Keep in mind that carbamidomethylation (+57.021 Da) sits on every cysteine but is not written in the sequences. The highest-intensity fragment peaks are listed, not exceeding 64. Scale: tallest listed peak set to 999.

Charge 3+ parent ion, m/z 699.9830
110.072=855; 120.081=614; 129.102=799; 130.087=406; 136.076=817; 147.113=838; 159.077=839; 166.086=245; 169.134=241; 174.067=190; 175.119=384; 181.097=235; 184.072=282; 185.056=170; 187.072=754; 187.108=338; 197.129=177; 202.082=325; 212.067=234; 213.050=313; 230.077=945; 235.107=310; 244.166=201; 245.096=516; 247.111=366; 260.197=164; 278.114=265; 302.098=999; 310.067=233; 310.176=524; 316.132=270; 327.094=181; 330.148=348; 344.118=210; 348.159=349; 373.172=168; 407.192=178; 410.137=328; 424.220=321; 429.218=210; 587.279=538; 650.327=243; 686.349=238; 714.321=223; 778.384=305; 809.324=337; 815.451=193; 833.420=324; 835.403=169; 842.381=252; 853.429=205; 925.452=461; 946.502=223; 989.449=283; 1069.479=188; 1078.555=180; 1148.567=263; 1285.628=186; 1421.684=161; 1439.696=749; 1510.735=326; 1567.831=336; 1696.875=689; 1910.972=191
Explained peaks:
  147.113 y1
  310.176 y2
  424.220 y3
  587.279 y4
  686.349 y5
  833.420 y6
  946.502 y7
  1148.567 y9
  1285.628 y10
  1439.696 y12
  1510.735 y13
  230.077 b2
  344.118 b3
  129.102 y1-H2O
  130.087 y1-NH3
  407.192 y3-NH3
  1421.684 y12-H2O
  212.067 b2-H2O
  213.050 b2-NH3
  327.094 b3-NH3
  202.082 a2
  245.096 internal PM(ox)
  278.114 internal YN
  316.132 internal PM(ox)A
  110.072 immonium H
  120.081 immonium F
  136.076 immonium Y
Interpretation: NDNPM(ox)APGHSDIFVYNYK
Certainty: 99%
Formula: C93H132N24O30S | Calculated mass: 2096.9262 Da | Error: +0.5 ppm | Bonds covered: 13 of 17 | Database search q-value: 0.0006 | Precursor neutral mass: 2096.927 Da

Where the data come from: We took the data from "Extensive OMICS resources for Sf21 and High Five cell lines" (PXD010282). The study covers Spodoptera frugiperda and Trichoplusia ni. Sample conditions: strain: Sf21; material: cells; extract: tryptic peptides, high pH reversed-phase prefractionated; method: MaxQuant Andromeda peak list, HCD FTMS. The protein sample was treated with trypsin for digestion. Multiply charged fragments may be listed at their singly charged m/z, since the data were charge-deconvoluted.